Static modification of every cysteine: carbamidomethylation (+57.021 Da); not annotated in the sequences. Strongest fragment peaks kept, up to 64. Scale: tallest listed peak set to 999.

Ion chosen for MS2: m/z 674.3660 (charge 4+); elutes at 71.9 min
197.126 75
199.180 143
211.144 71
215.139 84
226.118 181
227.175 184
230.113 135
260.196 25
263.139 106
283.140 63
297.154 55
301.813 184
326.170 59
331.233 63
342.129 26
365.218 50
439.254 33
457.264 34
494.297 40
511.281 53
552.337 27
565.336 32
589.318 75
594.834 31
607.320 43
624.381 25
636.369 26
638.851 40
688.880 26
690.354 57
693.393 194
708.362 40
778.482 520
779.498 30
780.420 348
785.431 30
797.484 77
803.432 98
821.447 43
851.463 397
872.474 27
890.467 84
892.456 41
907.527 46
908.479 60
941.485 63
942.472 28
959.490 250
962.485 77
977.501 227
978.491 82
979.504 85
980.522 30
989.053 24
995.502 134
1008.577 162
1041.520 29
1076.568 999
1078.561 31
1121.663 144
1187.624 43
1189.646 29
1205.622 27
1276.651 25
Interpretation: ELNIHTISSPLATQLPQASGAAYALK
Confidence: high
Mods: none
Error: -1.5 ppm
Cleavages seen: 17 of 25
Observed mass: 2693.435 Da
Fragment annotation:
y11: 1076.57
y9: 851.46
y8: 780.42
b9-H2O: 977.50
y7: 693.39
int. PQ: 226.12
int. TQ: 230.11
b9: 995.50
b7-H2O: 803.43
y10: 979.50
b8-H2O: 890.47
a2: 215.14
b9-NH3: 978.49
y10-NH3: 962.49
b5-H2O: 589.32
int. PL: 211.14
y3: 331.23
b8: 908.48
b6-H2O: 690.35
int. PQA: 297.15
b11-H2O: 1187.62
b5: 607.32
b7: 821.45
y4: 494.30
b12++: 638.85
b6: 708.36
y5: 565.34
y12: 1189.65
y6: 636.37
y2: 260.20

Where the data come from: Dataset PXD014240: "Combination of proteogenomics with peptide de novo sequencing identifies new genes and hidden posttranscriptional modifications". Derived from Sordaria macrospora. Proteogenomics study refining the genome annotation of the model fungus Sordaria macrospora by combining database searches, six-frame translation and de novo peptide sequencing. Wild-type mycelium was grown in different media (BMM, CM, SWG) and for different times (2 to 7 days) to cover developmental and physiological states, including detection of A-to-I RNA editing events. Recorded for this sample: strain: R19027 (wild type); genotype: wild type; genome: PRJNA391581; material: mycelium; time: 7 days; medium: BMM liquid medium; method: trypsin digestion, pH 8. Proteolysis: trypsin.